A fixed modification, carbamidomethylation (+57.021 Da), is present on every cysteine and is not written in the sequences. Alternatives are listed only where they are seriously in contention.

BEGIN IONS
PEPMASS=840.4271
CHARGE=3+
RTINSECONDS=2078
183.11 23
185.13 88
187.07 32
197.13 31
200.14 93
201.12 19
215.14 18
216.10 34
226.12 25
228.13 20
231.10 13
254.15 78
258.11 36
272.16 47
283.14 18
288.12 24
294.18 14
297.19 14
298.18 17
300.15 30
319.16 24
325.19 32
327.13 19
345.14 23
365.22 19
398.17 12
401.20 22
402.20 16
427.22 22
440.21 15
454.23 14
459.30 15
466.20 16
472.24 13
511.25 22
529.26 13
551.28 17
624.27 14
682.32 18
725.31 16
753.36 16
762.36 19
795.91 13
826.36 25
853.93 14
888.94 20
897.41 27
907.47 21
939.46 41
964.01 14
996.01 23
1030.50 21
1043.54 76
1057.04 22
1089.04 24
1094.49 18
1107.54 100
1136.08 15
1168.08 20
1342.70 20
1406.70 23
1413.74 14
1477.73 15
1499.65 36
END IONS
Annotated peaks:
- y3 +GDK, 319.16
- y4 +M(ox), 466.20
- y6 +SA, 624.27
- y7 +T, 725.31
- y8 +T, 826.36
- y11 +PAL, 1107.54
- y14 +GNK, 1406.70
- y15 +A, 1477.73
- y16^2 +L, 795.91
- y18^2 +AD, 888.94
- y20^2 +LT, 996.01
- y22^2 +GE, 1089.04
- y24^2 +SA, 1168.08
- b2 +AL, 185.13
- b3 +S, 272.16
- b6 +AGE, 529.26
- y4-CH4SO, 402.20
- y8-CH4SO, 762.36
- y11-CH4SO, 1043.54
- y14-CH4SO, 1342.70
- y15-CH4SO, 1413.74
- y20-CH4SO^2, 964.01
- y22-CH4SO^2, 1057.04
- y24-CH4SO^2, 1136.08
- b3-H2O, 254.15
- b4-H2O, 325.19
- b6-H2O, 511.25
- internal SAG, 216.10
- internal AGE, 258.11
- internal TAD, 288.12
- internal KPA, 297.19
- internal GEL, 300.15
- internal SAGE, 345.14
- internal GELT, 401.20
Best candidate: ALSAGELTADLAGNKPALTTSAM(ox)GDK
Match confidence: very high, 99%
Could also be: none found
PTMs: oxidation on M23
Formula: C105H179N29O40S
Calculated mass: 2518.2585 Da
Error: +0.4 ppm
Intensity explained: 59%
Neutral mass: 2518.259 Da
Residues the ladder does not order: A1-L2, G5-E6, L7-T8, A9-D10, G13-K15, P16-L18, S21-A22, G24-K26
Probably mixed in: AKDEADEQEAM(ox)ATLNTKPEDGGFGSAMADAFK, 4+, precursor 841.13. Ions: b2 200.14, y2 294.18, y3 365.22, y5 551.28, y6 682.32, y7 753.36, y9 897.41, y15 1499.65

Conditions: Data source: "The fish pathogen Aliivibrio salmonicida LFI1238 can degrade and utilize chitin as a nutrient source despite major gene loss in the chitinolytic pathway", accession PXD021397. Biological source: Aliivibrio salmonicida LFI1238. Proteins were digested with trypsin. The instrument in this experiment was Q Exactive; ions were fragmented by HCD.